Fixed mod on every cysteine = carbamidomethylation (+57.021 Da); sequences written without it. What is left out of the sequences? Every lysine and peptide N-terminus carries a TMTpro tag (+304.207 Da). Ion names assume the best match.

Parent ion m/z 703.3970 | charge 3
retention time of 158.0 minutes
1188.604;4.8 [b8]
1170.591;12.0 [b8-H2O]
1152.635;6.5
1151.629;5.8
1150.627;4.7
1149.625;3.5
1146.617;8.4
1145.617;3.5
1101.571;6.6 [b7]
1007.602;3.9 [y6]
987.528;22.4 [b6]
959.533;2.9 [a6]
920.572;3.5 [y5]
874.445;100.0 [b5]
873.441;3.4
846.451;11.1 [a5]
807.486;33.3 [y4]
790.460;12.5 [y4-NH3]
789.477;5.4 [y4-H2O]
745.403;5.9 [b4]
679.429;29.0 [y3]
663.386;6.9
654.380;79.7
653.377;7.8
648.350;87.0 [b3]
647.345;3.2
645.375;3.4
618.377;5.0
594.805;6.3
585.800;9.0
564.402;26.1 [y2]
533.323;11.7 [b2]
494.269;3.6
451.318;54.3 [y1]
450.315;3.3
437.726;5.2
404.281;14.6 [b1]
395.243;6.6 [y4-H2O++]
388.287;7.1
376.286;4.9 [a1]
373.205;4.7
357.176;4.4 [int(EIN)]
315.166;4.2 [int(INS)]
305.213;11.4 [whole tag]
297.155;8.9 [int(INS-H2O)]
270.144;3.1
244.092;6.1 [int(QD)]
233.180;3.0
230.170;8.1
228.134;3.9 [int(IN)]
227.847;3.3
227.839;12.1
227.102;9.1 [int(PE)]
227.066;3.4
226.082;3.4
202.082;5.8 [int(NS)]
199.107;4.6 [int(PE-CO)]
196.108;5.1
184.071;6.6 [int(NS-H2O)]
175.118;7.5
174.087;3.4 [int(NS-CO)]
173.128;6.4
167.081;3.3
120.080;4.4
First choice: VEDPEINSIQDIK
ID confidence: almost certain
Formula: C80[13C]14H156N18[15N]4O31
Calculated mass: 2107.1658 Da
Error: +1.6 ppm
Matched intensity: 68%
Backbone bonds with an ion: 12 of 12
Source protein: Protein RRP5 homolog (PDCD11, Q14690)
Precursor neutral mass: 2107.169 Da
Residues whose order the peaks leave open: none

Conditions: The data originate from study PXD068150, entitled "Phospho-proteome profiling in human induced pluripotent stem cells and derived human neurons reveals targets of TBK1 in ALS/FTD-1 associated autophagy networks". Taxon: Homo sapiens. Recorded for this sample: method: TMTpro 18-plex, Orbitrap HCD MS2. Digestion of the proteins employed trypsin. Spectra were acquired by HCD fragmentation.